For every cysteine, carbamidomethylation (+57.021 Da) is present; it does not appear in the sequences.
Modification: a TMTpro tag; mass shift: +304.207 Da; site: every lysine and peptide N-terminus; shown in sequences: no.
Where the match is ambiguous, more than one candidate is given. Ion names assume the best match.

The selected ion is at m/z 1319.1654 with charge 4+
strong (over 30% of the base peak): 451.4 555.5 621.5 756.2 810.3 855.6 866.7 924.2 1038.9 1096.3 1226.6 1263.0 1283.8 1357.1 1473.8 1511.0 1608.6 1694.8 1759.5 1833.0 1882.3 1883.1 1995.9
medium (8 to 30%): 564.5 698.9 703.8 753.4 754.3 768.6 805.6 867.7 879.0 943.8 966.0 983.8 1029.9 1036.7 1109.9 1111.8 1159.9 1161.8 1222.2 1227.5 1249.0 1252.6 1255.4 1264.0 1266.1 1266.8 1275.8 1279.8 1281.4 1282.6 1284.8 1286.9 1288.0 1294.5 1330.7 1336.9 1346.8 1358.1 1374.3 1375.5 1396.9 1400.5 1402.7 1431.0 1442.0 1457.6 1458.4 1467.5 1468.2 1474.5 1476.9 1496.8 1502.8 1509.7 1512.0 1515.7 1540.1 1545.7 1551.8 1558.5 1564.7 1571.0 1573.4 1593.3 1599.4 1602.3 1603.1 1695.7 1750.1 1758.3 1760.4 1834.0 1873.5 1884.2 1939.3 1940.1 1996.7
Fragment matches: 451.4 -> y1 | 555.5 -> b5²⁺ | 564.5 -> y2 | 621.5 -> y3 | 698.9 -> y10²⁺ | 756.2 -> y11²⁺ | 768.6 -> y4 | 805.6 -> y12²⁺ | 810.3 -> b10²⁺ | 855.6 -> y5 | 866.7 -> b11²⁺ | 879.0 -> y13²⁺ | 924.2 -> b12²⁺ | 943.8 -> y14²⁺ | 983.8 -> y6 | 1036.7 -> y15²⁺ | 1038.9 -> b14²⁺ | 1096.3 -> b15²⁺ | 1109.9 -> b5 | 1111.8 -> y7 | 1161.8 -> b16²⁺ | 1226.6 -> y8 | 1227.5 -> y8+i | 1281.4 -> y20²⁺ | 1283.8 -> y9 | 1284.8 -> y9+i | 1357.1 -> b19²⁺ | 1396.9 -> y10 | 1458.4 -> b21²⁺ | 1476.9 -> y23²⁺ | 1511.0 -> y11 | 1512.0 -> y11+i | 1515.7 -> b22²⁺ | 1573.4 -> b23²⁺ | 1694.8 -> b25²⁺ | 1759.5 -> b26²⁺ | 1833.0 -> b27²⁺ | 1873.5 -> b28-H2O²⁺ | 1882.3 -> b28²⁺ | 1995.9 -> b30²⁺
Proposed peptide: TASIKPEVALLDTQDMEN(deam)M(ox)SDDDGWEFVNLGDQQSFGIK
Confidence: 50%
Not ruled out: TASIKPEVALLDTQDM(ox)EN(deam)MSDDDGWEFVNLGDQQSFGIK (25%); TASIKPEVALLDTQ(deam)DMENM(ox)SDDDGWEFVNLGDQQSFGIK (15%)
Source protein: Importin-5 (IPO5, O00410)
Protein's organism: Homo sapiens
Precursor neutral mass: 5272.632 Da

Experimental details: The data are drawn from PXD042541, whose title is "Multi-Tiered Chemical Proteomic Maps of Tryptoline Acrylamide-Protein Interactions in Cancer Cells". The sample was obtained from Homo sapiens. The sample: strain: Ramos; material: cells. Proteolytic enzyme: trypsin. Fragmentation mode: CID. Fragment masses are of low resolution, good to about 0.5 m/z.